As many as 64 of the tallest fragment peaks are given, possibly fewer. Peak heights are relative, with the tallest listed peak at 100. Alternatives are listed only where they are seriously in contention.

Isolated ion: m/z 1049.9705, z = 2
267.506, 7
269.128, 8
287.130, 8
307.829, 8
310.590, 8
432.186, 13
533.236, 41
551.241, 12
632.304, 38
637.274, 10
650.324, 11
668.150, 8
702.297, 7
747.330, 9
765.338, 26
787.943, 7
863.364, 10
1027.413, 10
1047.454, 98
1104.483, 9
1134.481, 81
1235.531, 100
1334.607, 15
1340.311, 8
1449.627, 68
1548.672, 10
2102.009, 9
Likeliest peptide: (+57.02)-AGTYTVDVTSPSPENC(+57.02)TSR, more likely than not
Assignments: y11+ (1235.531), y9+ (1047.454), y10+ (1134.481), y13+ (1449.627), b5-H2O+ (533.236), b6-H2O+ (632.304), b7+ (765.338), y12+ (1334.607), b4-H2O+ (432.186), b5+ (551.241), b6+ (650.324), y5+ (637.274), y14+ (1548.672), y7+ (863.364), b7-H2O+ (747.330), b3+ (287.130), b3-H2O+ (269.128)

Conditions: Derived from Flavobacterium johnsoniae. Digestion of the proteins employed trypsin. MS instrument: Q Exactive Plus. Fragment m/z values are singly charged equivalents where a charge could be assigned, and as recorded otherwise.